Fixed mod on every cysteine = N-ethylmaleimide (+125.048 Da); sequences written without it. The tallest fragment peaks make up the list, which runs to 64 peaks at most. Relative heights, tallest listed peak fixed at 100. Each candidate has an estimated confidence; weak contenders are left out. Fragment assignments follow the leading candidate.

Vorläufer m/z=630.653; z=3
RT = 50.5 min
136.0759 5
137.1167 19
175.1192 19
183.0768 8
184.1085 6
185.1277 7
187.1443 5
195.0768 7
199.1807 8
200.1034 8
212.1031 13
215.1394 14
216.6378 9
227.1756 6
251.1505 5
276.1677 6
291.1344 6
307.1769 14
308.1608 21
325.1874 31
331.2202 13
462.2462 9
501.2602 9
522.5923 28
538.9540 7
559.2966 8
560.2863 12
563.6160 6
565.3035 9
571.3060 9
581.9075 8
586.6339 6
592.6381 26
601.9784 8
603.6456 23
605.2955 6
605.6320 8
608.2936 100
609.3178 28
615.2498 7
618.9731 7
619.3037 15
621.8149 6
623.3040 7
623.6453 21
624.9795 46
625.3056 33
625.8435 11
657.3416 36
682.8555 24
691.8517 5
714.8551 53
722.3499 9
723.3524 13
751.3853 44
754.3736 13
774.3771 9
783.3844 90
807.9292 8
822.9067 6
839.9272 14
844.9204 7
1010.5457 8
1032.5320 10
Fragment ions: 175.1192 [y1 +R], 331.2202 [y2 +R], 216.6378 [y3^2 +T], 657.3416 [y11^2], 714.8551 [y12^2 +N(deam)], 783.3844 [y13^2 +H], 522.5923 [y13^3], 839.9272 [y14^2 +I], 560.2863 [y14^3], 592.6381 [y15^3 +P], 212.1031 [b2 +NP], 325.1874 [b3 +I], 462.2462 [b4 +H], 682.8555 [y12-CH4SO^2], 751.3853 [y13-CH4SO^2], 774.3771 [y13-H2O^2], 807.9292 [y14-CH4SO^2], 195.0768 [b2-NH3], 307.1769 [b3-H2O], 308.1608 [b3-NH3], 184.1085 [a2], 609.3178 [precursor-CH4SO^3], 624.9795 [precursor-NH3^3], 185.1277 [internal AL], 199.1807 [internal LL-CO], 227.1756 [internal LL], 251.1505 [internal IH]
Proposed peptide: NPIHN(deam)GHALLM(ox)QDTRR
P(correct): 0.98
Modifications: deamidation on N5 and oxidation on M11 | Measured neutral mass: 1888.937 Da

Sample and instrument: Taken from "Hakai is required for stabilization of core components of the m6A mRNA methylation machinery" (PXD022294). This sample is of Drosophila melanogaster origin. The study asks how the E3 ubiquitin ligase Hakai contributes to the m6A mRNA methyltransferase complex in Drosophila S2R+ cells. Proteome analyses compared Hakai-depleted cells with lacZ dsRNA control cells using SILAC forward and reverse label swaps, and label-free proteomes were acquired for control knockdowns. Sample details: strain: S2R+; material: cells; silac mix: Hakai knockdown (heavy) vs lacZ control knockdown (light), forward. Cleaved with trypsin. These are HCD spectra acquired on Q Exactive Plus.